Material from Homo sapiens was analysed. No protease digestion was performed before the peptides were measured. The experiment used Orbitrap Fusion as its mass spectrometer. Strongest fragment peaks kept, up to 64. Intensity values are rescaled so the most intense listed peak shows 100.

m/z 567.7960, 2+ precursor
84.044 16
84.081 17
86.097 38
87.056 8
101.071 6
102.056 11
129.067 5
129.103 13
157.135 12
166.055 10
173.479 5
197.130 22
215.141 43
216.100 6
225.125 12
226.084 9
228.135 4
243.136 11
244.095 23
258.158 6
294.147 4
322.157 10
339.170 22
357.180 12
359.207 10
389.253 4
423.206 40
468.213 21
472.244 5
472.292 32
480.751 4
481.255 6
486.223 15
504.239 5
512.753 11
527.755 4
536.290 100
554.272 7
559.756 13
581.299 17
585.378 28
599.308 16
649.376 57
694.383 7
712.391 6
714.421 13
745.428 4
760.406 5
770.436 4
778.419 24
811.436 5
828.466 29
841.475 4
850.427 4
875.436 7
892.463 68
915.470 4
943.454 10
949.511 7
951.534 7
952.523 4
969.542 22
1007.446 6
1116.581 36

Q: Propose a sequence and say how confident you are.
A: ELNEIITRM[+15.9949] [99%]

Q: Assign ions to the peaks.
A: [(84.044, "imm E-H2O"), (86.097, "imm L/I"), (87.056, "imm N"), (102.056, "a1+"), (166.055, "y1+"), (215.141, "a2+"), (216.100, "internal NE-CO"), (225.125, "b2-H2O+"), (226.084, "internal NE-H2O"), (228.135, "internal LN"), (243.136, "b2+"), (244.095, "internal NE"), (258.158, "y2-CH4SO+"), (322.157, "y2+"), (339.170, "b3-H2O+"), (357.180, "b3+"), (359.207, "y3-CH4SO+"), (423.206, "y3+"), (468.213, "b4-H2O+"), (472.292, "y4-CH4SO+"), (486.223, "b4+"), (536.290, "y4+"), (581.299, "b5-H2O+"), (585.378, "y5-CH4SO+"), (599.308, "b5+"), (649.376, "y5+"), (694.383, "b6-H2O+"), (712.391, "b6+"), (714.421, "y6-CH4SO+"), (760.406, "y6-H2O+"), (778.419, "y6+"), (828.466, "y7-CH4SO+"), (875.436, "y7-NH3+"), (892.463, "y7+"), (951.534, "b8-H2O+"), (952.523, "b8-NH3+"), (969.542, "b8+")]